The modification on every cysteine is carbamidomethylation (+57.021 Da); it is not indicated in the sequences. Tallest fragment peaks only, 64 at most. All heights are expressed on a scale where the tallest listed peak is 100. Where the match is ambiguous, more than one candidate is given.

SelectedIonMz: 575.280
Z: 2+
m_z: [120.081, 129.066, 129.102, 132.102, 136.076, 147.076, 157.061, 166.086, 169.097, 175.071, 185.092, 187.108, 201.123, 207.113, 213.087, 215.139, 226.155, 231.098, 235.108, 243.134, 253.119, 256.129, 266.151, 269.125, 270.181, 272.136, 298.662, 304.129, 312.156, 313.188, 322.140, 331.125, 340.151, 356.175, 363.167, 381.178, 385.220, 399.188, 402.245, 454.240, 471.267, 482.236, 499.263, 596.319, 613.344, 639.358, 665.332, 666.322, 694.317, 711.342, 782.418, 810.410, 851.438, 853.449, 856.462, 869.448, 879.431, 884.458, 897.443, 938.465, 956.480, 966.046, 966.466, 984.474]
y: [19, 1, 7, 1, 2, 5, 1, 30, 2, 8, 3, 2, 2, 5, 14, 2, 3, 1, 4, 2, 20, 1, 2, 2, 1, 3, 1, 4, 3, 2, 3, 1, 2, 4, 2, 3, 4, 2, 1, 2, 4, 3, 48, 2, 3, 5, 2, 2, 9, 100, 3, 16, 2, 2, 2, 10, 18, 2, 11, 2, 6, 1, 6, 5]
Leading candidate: RDLNPDVSSF
Estimated probability: 99%
Close rivals: n/a
Mods: none
Elemental formula: C49H76N14O18
Theoretical neutral mass: 1148.5462 Da
Bond coverage: 8 of 9
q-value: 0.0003
Observed mass: 1148.545 Da
Fragment matches:
711.34: b6
499.26: b4
166.09: y1
253.12: y2
120.08: F immonium
879.43: b8-18
810.41: b7
213.09: PD internal
897.44: b8
869.45: a8
694.32: b6-17
175.07: SS internal
956.48: a9
966.47: b9-18
984.47: b9
147.08: SS-28 internal
235.11: y2-18
471.27: a4
356.18: b6^2+
385.22: b3
782.42: a7
312.16: PDV internal
272.14: b2
482.24: b4-17
185.09: PD-28 internal
322.14: y3-18
340.15: y3
596.32: b5
187.11: VS internal
399.19: PDVS internal
169.10: VS-18 internal
298.66: b5^2+
157.06: SS-18 internal

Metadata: The biological source of the sample is Caenorhabditis elegans. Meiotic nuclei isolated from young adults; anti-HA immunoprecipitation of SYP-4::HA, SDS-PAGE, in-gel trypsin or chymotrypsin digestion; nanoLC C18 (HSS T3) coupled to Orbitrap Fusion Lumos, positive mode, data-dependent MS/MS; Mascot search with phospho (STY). The sample: strain: syp-4::ha(ie29); gfp::cosa-1(meIs8); genotype: HA-tagged SYP-4, GFP-tagged COSA-1; material: meiotic nuclei from germline; time: young adult (48 hours after L1); medium: peptone-enriched nematode growth medium with E. coli OP50; treatment: bait: anti-HA antibody (SYP-4::HA); extract: anti-HA immunoprecipitation, in-gel digestion. Digest: chymotrypsin.